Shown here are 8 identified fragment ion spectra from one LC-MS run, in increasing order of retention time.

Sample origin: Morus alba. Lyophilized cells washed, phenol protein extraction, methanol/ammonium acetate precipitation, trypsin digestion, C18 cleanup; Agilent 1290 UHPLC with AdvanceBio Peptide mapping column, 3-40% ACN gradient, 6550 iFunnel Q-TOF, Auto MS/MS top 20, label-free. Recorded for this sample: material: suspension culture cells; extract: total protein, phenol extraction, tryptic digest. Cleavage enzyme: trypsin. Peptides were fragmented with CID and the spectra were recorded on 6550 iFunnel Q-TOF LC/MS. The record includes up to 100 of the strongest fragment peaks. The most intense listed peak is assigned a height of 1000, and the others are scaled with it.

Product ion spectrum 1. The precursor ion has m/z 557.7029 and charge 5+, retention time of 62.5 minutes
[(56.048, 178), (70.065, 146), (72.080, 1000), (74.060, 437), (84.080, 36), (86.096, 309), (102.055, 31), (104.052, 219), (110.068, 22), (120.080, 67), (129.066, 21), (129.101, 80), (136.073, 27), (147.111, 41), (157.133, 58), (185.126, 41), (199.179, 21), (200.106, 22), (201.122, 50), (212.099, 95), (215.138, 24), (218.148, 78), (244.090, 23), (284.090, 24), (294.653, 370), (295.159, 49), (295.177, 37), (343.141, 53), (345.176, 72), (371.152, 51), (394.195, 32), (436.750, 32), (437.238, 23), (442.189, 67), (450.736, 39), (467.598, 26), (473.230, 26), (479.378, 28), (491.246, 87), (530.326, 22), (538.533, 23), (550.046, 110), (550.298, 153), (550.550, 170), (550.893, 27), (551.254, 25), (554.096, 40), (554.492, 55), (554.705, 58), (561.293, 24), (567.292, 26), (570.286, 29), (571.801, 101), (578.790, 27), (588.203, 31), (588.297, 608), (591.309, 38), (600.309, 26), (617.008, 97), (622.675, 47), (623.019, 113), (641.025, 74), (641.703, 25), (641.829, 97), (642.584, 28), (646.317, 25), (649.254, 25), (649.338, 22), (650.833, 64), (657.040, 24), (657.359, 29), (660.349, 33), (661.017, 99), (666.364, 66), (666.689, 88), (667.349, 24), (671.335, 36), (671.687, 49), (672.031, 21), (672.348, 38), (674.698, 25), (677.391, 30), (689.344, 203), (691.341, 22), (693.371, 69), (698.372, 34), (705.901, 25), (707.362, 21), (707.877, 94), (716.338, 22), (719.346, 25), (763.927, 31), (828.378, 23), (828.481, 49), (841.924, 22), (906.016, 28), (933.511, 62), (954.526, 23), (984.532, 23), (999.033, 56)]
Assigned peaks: y1 at 147.111 | y1^2 at 74.060 | y2 at 218.148 | y5 at 491.246 | y6 at 588.297 | y6^2 at 294.653 | y7 at 689.344 | y7^2 at 345.176 | y17^3 at 591.309 | b2 at 185.126 | b5 at 551.254 | b7^2 at 394.195 | b8^2 at 450.736 | b10^2 at 571.801 | b11^2 at 600.309 | b12^2 at 650.833 | b14^2 at 763.927 | b17^2 at 933.511 | b17^3 at 622.675 | b18^2 at 999.033 | b18^3 at 666.364 | y1-H2O at 129.101 | y2-NH3 at 201.122 | y5-H2O at 473.230 | y6-H2O at 570.286 | y7-H2O at 671.335 | b12-H2O^2 at 641.829 | b13-H2O^2 at 698.372 | a2 at 157.133 | parent-H2O^5 at 554.096 | int TL at 215.138 | int PNM at 343.141 | int PGSEA at 442.189 | imm(P) at 70.065 | imm(V) at 72.080 | imm(K-NH3) at 84.080 | imm(L/I) at 86.096 | imm(E) at 102.055 | imm(M) at 104.052 | imm(H) at 110.068
Peptide: ALNDHHVLLEGTLLKPNMVTPGSEAK
Confidence: 99%
Calculated monoisotopic mass: 2783.4640 Da | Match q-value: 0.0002

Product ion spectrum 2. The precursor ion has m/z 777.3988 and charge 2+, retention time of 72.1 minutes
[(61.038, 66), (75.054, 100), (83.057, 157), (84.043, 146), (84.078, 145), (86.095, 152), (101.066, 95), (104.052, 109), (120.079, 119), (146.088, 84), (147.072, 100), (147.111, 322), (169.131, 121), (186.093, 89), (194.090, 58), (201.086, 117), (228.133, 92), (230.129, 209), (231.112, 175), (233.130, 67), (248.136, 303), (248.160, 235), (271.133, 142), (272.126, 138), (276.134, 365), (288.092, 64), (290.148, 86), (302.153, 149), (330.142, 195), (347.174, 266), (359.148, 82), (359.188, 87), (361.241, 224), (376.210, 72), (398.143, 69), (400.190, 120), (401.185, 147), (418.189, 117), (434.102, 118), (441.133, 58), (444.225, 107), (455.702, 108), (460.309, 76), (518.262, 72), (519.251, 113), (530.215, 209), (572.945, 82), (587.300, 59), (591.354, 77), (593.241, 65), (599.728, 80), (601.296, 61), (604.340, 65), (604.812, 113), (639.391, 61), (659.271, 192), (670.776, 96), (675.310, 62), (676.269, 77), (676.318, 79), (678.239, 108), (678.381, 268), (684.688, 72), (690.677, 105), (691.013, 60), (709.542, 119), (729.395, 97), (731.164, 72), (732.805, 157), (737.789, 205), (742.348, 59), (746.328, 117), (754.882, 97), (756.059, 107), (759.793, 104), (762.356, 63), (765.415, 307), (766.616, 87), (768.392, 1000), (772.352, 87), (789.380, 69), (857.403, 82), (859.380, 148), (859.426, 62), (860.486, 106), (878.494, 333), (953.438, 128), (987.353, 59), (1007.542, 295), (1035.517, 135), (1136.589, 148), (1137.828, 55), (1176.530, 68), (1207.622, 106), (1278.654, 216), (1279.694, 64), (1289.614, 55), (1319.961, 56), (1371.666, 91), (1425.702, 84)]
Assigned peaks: y1 at 147.111 | y2 at 248.160 | y3 at 361.241 | y4 at 460.309 | y5 at 591.354 | y6 at 678.381 | y7 at 765.415 | y8 at 878.494 | y9 at 1007.542 | y10 at 1136.589 | y11 at 1207.622 | y12 at 1278.654 | y13 at 1425.702 | b2 at 276.134 | b3 at 347.174 | b7 at 789.380 | y8-H2O at 860.486 | b3-NH3 at 330.142 | b4-H2O at 400.190 | b4-NH3 at 401.185 | b5-NH3 at 530.215 | b6-NH3 at 659.271 | b7-NH3 at 772.352 | b8-NH3 at 859.380 | b11-NH3 at 1176.530 | b12-NH3 at 1289.614 | a2 at 248.136 | parent-H2O^2 at 768.392 | int AE at 201.086 | int AAE at 272.126 | int FAA at 290.148 | imm(E-H2O) at 84.043 | imm(L/I) at 86.095 | imm(M) at 104.052 | imm(F) at 120.079
Peptide: QFAAEEISSMVLTK
Confidence: 99%
Calculated monoisotopic mass: 1552.7807 Da | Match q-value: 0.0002

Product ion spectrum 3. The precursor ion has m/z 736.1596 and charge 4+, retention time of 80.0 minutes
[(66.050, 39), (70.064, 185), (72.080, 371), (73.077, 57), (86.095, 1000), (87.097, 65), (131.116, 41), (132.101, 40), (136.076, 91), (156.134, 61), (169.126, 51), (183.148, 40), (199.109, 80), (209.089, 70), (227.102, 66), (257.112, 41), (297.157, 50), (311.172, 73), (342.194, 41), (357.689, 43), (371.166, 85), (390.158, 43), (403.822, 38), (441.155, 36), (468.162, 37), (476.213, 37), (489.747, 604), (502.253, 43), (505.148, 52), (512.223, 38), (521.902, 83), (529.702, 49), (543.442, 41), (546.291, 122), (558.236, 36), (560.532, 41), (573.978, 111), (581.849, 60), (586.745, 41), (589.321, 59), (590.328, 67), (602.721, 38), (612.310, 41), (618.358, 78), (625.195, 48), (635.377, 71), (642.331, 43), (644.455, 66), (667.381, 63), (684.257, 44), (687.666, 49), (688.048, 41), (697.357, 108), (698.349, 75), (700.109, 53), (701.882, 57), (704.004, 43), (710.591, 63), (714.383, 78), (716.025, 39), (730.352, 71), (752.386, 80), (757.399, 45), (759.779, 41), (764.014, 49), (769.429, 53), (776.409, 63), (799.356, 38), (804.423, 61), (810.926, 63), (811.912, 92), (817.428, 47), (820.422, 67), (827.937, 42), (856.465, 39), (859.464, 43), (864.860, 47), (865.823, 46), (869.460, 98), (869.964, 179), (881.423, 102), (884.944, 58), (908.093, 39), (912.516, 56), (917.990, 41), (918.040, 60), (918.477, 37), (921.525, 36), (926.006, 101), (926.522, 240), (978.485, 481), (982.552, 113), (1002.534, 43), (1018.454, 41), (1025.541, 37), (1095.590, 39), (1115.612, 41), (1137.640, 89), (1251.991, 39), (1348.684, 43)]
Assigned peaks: y6 at 589.321 | y7 at 752.386 | y8 at 881.423 | y9 at 978.485 | y9^2 at 489.747 | y10^2 at 546.291 | b7 at 714.383 | b7^2 at 357.689 | b15^2 at 769.429 | b17^2 at 869.460 | b18^2 at 926.006 | b19^2 at 982.552 | b21^2 at 1095.590 | b26^2 at 1348.684 | b2-NH3 at 227.102 | b7-NH3 at 697.357 | b13-H2O^2 at 667.381 | b16-H2O^2 at 810.926 | imm(P) at 70.064 | imm(V) at 72.080 | imm(L/I) at 86.095 | imm(Y) at 136.076 | b17^2 M+1 at 869.964
Peptide: DKSGNVLPVALKEGETVLLPEYGGTQVK
Confidence: 90%
Calculated monoisotopic mass: 2940.5808 Da | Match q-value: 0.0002

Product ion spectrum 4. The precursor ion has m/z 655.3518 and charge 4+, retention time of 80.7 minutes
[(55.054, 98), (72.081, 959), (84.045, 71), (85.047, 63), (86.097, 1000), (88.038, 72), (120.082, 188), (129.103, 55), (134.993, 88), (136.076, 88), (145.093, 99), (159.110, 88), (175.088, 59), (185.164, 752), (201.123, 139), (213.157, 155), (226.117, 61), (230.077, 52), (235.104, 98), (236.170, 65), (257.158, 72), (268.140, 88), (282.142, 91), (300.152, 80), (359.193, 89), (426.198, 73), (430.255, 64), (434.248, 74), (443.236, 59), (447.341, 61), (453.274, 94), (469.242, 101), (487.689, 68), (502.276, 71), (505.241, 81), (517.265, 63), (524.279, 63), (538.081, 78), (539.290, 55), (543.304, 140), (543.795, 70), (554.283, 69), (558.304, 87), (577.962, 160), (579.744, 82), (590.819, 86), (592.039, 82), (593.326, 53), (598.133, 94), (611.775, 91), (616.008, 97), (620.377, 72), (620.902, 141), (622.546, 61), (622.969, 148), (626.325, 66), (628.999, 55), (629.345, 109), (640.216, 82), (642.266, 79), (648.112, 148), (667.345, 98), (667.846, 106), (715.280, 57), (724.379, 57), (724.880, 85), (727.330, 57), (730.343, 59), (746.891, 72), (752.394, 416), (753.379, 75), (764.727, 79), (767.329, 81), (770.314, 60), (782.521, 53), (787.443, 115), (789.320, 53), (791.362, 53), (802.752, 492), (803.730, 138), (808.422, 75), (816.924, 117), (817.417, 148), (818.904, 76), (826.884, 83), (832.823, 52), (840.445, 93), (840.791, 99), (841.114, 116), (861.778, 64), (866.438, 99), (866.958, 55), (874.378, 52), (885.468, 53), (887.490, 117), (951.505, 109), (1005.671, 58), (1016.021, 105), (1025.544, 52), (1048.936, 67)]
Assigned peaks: y8 at 885.468 | y8^2 at 443.236 | y10^2 at 543.304 | y12^2 at 667.345 | y14^2 at 752.394 | y15^2 at 816.924 | y16^2 at 866.438 | y16^3 at 577.962 | y18^2 at 951.505 | y21^3 at 764.727 | y22^3 at 802.752 | y23^3 at 840.445 | b2 at 213.157 | b8 at 887.490 | b10^2 at 558.304 | y2-H2O at 257.158 | y3-NH3 at 359.193 | y19-H2O^2 at 1016.021 | a2 at 185.164 | int TV at 201.123 | int ND at 230.077 | int EGL-H2O at 282.142 | int EGL at 300.152 | imm(V) at 72.081 | imm(E-H2O) at 84.045 | imm(L/I) at 86.097 | imm(D) at 88.038 | imm(F) at 120.082 | y12^2 M+1 at 667.846
Peptide: VINDKFGIVEGLM[Oxidation]TTVHSITATQK
Confidence: 90%
Calculated monoisotopic mass: 2617.3785 Da | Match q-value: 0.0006

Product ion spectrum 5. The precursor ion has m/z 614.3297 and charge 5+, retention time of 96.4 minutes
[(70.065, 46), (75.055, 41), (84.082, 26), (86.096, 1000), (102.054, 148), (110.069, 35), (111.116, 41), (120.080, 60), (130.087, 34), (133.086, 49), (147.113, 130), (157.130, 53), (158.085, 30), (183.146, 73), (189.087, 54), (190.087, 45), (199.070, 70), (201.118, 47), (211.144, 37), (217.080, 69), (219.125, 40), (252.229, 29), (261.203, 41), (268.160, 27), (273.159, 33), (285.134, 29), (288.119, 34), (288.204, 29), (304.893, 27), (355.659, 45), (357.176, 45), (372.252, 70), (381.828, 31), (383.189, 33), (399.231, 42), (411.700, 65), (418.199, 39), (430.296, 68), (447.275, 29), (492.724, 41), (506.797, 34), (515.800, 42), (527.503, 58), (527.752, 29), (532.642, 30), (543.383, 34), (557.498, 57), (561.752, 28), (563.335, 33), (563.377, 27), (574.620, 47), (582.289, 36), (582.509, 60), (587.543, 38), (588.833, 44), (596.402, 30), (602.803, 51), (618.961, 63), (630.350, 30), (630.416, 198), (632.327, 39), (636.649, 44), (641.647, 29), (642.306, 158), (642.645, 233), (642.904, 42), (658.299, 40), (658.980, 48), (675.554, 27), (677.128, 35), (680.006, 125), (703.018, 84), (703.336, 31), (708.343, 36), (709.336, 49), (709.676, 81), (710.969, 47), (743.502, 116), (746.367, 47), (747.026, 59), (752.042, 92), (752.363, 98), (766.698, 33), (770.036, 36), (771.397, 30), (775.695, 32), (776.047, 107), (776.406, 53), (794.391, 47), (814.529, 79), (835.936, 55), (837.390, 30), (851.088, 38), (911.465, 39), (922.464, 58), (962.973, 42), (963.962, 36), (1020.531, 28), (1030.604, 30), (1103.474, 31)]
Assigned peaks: y1 at 147.113 | y4 at 430.296 | y5 at 543.383 | y6 at 630.416 | y7 at 743.502 | y7^2 at 372.252 | y8 at 814.529 | y10 at 1030.604 | y26^5 at 557.498 | b2 at 285.134 | b7^2 at 411.700 | b17^2 at 962.973 | b17^3 at 642.306 | b18^3 at 680.006 | b20^3 at 752.042 | b21^3 at 775.695 | y1-NH3 at 130.087 | y10-H2O^2 at 506.797 | int DTA at 288.119 | int LGDA at 357.176 | int PLGD at 383.189 | imm(P) at 70.065 | imm(K-NH3) at 84.082 | imm(L/I) at 86.096 | imm(E) at 102.054 | imm(H) at 110.069 | imm(F) at 120.080 | b17^3 M+1 at 642.645
Peptide: HFDTAHIYQTEKPLGDAISEALSLGLIK
Confidence: 90%
Calculated monoisotopic mass: 3066.6026 Da | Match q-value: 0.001

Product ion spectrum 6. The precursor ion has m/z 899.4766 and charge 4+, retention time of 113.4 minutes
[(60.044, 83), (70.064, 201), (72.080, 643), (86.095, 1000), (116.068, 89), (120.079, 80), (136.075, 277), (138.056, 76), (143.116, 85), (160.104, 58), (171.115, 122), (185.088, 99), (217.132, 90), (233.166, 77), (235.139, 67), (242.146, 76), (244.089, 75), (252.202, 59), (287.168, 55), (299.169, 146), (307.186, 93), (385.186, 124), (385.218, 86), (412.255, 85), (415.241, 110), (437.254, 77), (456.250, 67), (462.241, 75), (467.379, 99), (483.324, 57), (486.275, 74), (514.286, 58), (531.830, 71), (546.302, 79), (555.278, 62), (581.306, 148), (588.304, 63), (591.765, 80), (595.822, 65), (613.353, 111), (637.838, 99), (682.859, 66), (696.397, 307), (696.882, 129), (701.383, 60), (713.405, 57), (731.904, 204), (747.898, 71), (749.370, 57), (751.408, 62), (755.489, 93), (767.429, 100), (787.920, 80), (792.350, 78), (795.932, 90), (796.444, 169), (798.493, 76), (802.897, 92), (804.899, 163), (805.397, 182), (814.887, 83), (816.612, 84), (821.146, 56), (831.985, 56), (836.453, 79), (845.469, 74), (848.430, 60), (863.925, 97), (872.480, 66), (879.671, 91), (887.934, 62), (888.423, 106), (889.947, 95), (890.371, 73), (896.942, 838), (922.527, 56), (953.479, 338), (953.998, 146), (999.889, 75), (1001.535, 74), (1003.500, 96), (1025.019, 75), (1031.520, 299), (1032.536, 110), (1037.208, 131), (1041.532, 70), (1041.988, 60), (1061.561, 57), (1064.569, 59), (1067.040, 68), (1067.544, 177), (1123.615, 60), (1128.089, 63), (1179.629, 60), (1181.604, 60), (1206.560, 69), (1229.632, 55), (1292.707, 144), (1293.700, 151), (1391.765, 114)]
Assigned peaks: y3 at 385.218 | y9 at 1001.535 | y14^2 at 804.899 | y15^2 at 848.430 | y16^2 at 896.942 | y17^2 at 953.479 | y19^2 at 1031.520 | y20^2 at 1067.040 | y30^3 at 1037.208 | b2 at 171.115 | b4 at 415.241 | b5 at 486.275 | b12 at 1179.629 | b13 at 1292.707 | b14 at 1391.765 | b14^2 at 696.397 | b15^2 at 731.904 | b16^2 at 767.429 | b17^2 at 795.932 | b18^2 at 845.469 | y16-H2O^2 at 887.934 | y16-NH3^2 at 888.423 | b12-H2O^2 at 581.306 | b13-H2O^2 at 637.838 | b18-H2O^2 at 836.453 | a2 at 143.116 | int VAAG at 299.169 | imm(S) at 60.044 | imm(P) at 70.064 | imm(V) at 72.080 | imm(L/I) at 86.095 | imm(F) at 120.079 | imm(Y) at 136.075 | y14^2 M+1 at 805.397 | b13 M+1 at 1293.700
Peptide: AVMLADIAHISGLVAAGVIPSPFEYADVVTTTTHK
Confidence: 90%
Calculated monoisotopic mass: 3593.8804 Da | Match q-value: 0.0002

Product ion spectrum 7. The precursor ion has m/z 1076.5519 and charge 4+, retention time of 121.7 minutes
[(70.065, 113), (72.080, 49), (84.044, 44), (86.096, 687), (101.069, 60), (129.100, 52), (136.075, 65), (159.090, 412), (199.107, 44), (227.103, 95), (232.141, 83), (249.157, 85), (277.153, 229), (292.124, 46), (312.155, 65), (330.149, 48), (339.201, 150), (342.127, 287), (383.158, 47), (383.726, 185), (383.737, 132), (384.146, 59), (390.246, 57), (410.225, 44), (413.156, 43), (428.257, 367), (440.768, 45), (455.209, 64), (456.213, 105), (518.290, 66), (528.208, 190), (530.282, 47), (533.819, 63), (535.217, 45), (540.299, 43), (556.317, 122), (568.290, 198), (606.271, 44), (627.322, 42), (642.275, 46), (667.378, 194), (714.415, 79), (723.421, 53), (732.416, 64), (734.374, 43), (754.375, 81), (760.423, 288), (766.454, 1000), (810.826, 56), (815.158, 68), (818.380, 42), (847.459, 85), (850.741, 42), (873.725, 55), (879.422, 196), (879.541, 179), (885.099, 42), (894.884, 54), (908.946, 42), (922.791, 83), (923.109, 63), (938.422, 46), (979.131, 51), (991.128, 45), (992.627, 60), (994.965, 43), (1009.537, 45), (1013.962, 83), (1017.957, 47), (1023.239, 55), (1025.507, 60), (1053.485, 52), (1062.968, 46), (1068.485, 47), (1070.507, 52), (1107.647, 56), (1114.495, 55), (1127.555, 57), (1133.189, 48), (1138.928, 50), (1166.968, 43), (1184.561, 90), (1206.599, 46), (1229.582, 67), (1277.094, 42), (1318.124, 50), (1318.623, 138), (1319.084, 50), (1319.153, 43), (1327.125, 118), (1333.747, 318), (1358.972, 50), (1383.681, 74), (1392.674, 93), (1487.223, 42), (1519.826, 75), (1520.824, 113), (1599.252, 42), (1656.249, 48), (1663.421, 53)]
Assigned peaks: y2 at 232.141 | y4 at 428.257 | y5 at 556.317 | y7 at 766.454 | y7^2 at 383.737 | y8 at 879.541 | y9 at 992.627 | y10 at 1107.647 | y12 at 1333.747 | y12^2 at 667.378 | y13 at 1519.826 | y13^2 at 760.423 | b2 at 277.153 | b3 at 390.246 | b4 at 518.290 | b6 at 732.416 | b7 at 847.459 | b17^2 at 1013.962 | b18^2 at 1070.507 | b20^2 at 1184.561 | b24^2 at 1392.674 | b28^2 at 1656.249 | y23-NH3^2 at 1319.153 | b6-H2O at 714.415 | b22-NH3^2 at 1277.094 | b23-H2O^2 at 1327.125 | b24-H2O^2 at 1383.681 | a2 at 249.157 | int PE-CO at 199.107 | int PE at 227.103 | int PLQ at 339.201 | int PED at 342.127 | int PEDL at 455.209 | int WPED at 528.208 | imm(P) at 70.065 | imm(V) at 72.080 | imm(E-H2O) at 84.044 | imm(L/I) at 86.096 | imm(Q) at 101.069 | imm(Y) at 136.075 | imm(W) at 159.090 | y13 M+1 at 1520.824
Peptide: LYIQTLDPADEDKFDFDILDTTTIWPEDLIPLQPVGR
Confidence: 90%
Calculated monoisotopic mass: 4302.1624 Da | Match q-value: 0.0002

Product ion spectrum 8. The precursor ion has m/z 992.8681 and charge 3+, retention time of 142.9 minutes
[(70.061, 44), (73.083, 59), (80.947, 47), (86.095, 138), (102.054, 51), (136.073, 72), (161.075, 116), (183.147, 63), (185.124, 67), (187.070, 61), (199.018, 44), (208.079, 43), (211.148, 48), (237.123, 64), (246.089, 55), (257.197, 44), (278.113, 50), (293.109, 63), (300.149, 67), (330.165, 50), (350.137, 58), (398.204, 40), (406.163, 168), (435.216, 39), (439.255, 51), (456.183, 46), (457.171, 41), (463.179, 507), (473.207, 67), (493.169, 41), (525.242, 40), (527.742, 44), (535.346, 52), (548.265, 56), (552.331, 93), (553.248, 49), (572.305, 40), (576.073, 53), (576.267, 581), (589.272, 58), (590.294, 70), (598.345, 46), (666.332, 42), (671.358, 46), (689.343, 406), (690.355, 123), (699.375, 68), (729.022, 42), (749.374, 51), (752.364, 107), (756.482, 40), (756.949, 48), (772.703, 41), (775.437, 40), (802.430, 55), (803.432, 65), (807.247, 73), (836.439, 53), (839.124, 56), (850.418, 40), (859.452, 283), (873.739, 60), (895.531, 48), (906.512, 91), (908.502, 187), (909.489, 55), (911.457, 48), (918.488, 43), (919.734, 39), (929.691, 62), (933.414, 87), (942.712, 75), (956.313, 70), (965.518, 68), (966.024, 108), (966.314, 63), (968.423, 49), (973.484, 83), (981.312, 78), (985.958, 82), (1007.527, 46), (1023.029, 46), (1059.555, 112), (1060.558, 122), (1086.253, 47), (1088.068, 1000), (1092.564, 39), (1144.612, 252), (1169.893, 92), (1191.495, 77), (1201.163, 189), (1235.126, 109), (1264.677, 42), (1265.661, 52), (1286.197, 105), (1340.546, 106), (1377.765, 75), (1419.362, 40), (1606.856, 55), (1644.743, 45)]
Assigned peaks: y8 at 1007.527 | y11 at 1264.677 | y12 at 1377.765 | y14^2 at 803.432 | y16^2 at 908.502 | y17^2 at 965.518 | y19^2 at 1059.555 | y20^2 at 1088.068 | y21^2 at 1144.612 | y22^2 at 1201.163 | y24^2 at 1286.197 | b3 at 406.163 | b4 at 463.179 | b5 at 576.267 | b6 at 689.343 | b7 at 802.430 | b8 at 859.452 | y2-H2O at 257.197 | y6-H2O at 775.437 | a5 at 548.265 | int EG at 187.070 | int GMG at 246.089 | int YE at 293.109 | int PLLD at 439.255 | imm(L/I) at 86.095 | imm(E) at 102.054 | imm(Y) at 136.073 | y17^2 M+1 at 966.024
Peptide: [Acetyl]-AYEGILLGMGNPLLDISAVVDEEFLKK
Confidence: 90%
Calculated monoisotopic mass: 2975.5566 Da | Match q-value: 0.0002